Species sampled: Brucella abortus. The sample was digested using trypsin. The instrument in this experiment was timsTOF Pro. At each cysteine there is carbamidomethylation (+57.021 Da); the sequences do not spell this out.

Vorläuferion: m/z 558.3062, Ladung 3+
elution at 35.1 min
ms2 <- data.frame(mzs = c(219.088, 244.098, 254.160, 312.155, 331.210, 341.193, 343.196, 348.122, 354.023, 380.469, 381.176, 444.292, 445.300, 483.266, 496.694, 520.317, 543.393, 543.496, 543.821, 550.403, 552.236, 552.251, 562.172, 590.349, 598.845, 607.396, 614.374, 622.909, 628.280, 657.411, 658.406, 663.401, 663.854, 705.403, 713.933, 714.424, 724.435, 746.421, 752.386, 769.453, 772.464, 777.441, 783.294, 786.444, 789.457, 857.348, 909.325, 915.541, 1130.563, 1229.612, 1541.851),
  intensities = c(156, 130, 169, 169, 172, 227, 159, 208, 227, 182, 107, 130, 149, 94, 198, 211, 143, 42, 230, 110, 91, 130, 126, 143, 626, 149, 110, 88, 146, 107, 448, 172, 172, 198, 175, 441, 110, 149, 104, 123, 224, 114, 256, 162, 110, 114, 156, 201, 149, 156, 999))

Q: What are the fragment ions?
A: [(331.210, "y3 +VGR"), (444.292, "y4 +I"), (657.411, "y6 +NV"), (786.444, "y7 +E"), (663.401, "y12++"), (713.933, "y13++ +T"), (1541.851, "y14 +D"), (348.122, "b3 +MDT"), (1130.563, "b10"), (1229.612, "b11 +V"), (705.403, "y13-NH3++"), (628.280, "b6-H2O"), (343.196, "TLQ internal")]

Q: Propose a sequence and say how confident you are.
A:
1) MDTLQGLKENVIVGR - 0.99

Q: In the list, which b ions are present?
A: b3, b10 and b11.